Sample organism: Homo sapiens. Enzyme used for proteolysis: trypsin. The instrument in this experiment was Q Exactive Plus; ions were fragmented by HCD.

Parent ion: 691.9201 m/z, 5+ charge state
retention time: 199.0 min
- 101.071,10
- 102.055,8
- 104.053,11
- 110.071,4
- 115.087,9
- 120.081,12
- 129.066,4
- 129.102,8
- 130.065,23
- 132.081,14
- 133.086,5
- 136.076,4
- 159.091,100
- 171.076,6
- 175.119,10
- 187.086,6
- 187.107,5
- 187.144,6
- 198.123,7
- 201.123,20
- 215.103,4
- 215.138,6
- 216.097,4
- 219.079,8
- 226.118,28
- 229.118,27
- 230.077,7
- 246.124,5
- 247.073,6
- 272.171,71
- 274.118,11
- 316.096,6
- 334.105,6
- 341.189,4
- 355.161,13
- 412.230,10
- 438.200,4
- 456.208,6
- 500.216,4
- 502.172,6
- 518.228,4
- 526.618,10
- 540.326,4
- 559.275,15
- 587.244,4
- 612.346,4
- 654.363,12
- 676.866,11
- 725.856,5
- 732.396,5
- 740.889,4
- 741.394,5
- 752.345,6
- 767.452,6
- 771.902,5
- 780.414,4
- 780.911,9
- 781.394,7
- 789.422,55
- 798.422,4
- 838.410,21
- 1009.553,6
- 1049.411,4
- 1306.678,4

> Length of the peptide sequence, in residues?
The peptide has 30 residues.

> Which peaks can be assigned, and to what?
y1 +R at 175.119 | y2 +P at 272.171 | y6 at 752.345 | y12²⁺ at 725.856 | y14²⁺ +PQ at 838.410 | y14³⁺ at 559.275 | b2 +VE at 229.118 | b5 +MGT at 518.228 | b10 at 1049.411 | y3-H3PO4 at 341.189 | y4-H3PO4 at 412.230 | y5-H3PO4 at 540.326 | y6-H3PO4 at 654.363 | y7-H3PO4 at 767.452 | y9-H3PO4 at 1009.553 | y11-H3PO4²⁺ at 612.346 | y12-H3PO4²⁺ at 676.866 | y13-H3PO4²⁺ at 740.889 | y14-H3PO4²⁺ at 789.422 | b5-H2O at 500.216 | b6-H2O at 587.244 | a2 at 201.123 | internal DV-CO at 187.107 | internal TL-CO at 187.144 | internal PQ-CO at 198.123 | internal DV at 215.103 | internal TL at 215.138 | internal SQ at 216.097 | internal MS at 219.079 | internal PQ at 226.118 | internal ND at 230.077 | internal SW-CO at 246.124 | internal DM at 247.073 | internal SW at 274.118 | internal DMS-H2O at 316.096 | internal DMS at 334.105 | internal PQE at 355.161 | internal PQET at 456.208 | Q immonium at 101.071 | E immonium at 102.055 | M immonium at 104.053 | W immonium at 159.091 | y13-H3PO4²⁺ isotope at 741.394

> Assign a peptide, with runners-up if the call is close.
{"VEMGTSSQNDVDMSWIPQETLNQINKAS[+79.9663]PR": "99%"}

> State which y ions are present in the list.
y1, y2, y6, y12 and y14.